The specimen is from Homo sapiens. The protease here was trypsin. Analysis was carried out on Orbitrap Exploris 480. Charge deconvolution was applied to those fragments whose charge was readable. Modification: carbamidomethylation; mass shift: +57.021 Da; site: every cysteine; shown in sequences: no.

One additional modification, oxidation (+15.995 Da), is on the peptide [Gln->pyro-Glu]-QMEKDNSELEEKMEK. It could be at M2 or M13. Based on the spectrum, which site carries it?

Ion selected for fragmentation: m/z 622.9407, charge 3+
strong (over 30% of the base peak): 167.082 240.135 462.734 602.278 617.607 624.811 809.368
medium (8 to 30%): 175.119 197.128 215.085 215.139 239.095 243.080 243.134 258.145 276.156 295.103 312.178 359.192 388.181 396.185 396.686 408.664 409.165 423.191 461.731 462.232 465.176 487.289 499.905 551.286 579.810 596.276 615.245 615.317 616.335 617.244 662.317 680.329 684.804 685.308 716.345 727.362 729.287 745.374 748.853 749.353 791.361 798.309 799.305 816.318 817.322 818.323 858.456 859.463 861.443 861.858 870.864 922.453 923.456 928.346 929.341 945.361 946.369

For y5 at 680.329, y6 at 809.368 and b8 at 945.361, M13 gives a match and placement on M2 gives none. The site turns out to be M13: [Gln->pyro-Glu]-QMEKDNSELEEKM[Oxidation]EK.

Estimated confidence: near certain
Matched peaks:
  276.16 y2
  423.19 y3
  551.29 y4
  680.33 y5
  809.37 y6
  922.45 y7
  461.73 y7^2+
  243.08 b2
  615.25 b5
  729.29 b6
  816.32 b7
  408.66 b7^2+
  945.36 b8
  258.15 y2-H2O
  359.19 y3-CH4SO
  487.29 y4-CH4SO
  662.32 y5-H2O
  745.37 y6-CH4SO
  791.36 y6-H2O
  396.19 y6-H2O^2+
  858.46 y7-CH4SO
  798.31 b7-H2O
  215.09 a2
  946.37 b8 isotope